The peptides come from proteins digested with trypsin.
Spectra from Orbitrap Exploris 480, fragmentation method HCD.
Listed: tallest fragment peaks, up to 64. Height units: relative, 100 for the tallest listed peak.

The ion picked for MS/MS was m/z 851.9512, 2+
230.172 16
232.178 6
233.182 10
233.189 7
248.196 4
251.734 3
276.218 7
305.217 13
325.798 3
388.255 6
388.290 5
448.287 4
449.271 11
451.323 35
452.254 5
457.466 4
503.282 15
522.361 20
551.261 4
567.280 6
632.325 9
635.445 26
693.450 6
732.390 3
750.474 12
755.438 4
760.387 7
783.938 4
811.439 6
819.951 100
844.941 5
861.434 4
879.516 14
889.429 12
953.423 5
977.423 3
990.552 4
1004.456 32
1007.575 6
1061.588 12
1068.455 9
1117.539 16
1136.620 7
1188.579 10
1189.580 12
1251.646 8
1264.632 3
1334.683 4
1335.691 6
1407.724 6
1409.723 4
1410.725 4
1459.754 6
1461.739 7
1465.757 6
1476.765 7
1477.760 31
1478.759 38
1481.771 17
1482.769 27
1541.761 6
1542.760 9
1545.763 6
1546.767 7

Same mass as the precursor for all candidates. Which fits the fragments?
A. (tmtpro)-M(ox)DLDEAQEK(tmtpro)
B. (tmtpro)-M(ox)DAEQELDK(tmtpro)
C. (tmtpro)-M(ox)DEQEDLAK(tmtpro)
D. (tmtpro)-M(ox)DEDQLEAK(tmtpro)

C, i.e. (tmtpro)-M(ox)DEQEDLAK(tmtpro). Compare the matched b and y ions: 5 for A, 5 for B, 12 for C and 7 for D.

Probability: 99%
Peak annotations:
819.951: precursor-CH4SO²⁺
451.323: y1
1004.456: b6-CH4SO
635.445: y3
522.361: y2
1117.539: b7-CH4SO
503.282: b2-CH4SO
879.516: y5
305.217: whole tag
889.429: b5-CH4SO
750.474: y4
1189.580: b8-CH4SO iso1
1188.579: b8-CH4SO
632.325: b3-CH4SO
1068.455: b6
1251.646: y8
1136.620: y7
760.387: b4-CH4SO
567.280: b2
1007.575: y6
452.254: b1
953.423: b5
990.552: y6-NH3